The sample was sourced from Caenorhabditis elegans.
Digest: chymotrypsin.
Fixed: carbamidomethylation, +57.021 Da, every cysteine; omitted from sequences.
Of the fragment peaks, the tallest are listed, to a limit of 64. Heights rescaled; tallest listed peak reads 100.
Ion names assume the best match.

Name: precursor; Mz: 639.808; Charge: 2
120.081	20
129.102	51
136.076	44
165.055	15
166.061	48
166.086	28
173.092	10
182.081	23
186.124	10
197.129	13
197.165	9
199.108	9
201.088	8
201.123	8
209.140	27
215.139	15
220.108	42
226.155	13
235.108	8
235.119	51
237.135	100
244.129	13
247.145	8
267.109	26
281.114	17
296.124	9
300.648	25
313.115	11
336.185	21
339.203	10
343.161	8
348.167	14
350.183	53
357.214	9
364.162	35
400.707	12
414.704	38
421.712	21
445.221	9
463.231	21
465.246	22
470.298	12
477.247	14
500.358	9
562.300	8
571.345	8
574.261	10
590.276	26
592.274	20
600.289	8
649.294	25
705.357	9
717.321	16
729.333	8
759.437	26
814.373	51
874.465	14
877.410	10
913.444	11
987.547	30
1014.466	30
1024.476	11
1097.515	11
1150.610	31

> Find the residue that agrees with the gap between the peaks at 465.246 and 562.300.
It works out to 97.054, which fits proline (P) (residue mass 97.053).

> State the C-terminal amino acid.
That is phenylalanine (F).

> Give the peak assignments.
120.081 imm F; 166.086 y1; 209.140 a2; 237.135 b2; 281.114 y2; 348.167 b3-H2O; 350.183 b6²⁺; 364.162 internal PHE; 414.704 b7²⁺; 463.231 internal HEVP; 465.246 b4; 477.247 internal PHEI; 562.300 b5; 590.276 y10²⁺; 649.294 internal PHEIGD; 717.321 y6; 814.373 y7; 913.444 y8; 1024.476 y9-H2O

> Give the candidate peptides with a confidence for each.
VHEVPHEIGDF
Posterior probability: 99%

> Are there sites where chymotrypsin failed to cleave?
The peptide contains none.

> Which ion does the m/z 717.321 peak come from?
The peak at m/z 717.321 is assigned to y6, which represents the last 6 residues (HEIGDF), charge 1+.

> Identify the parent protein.
Zinc transporter zipt-7.2 (zipt-7.2, Q9XTQ7), residues 353 to 363.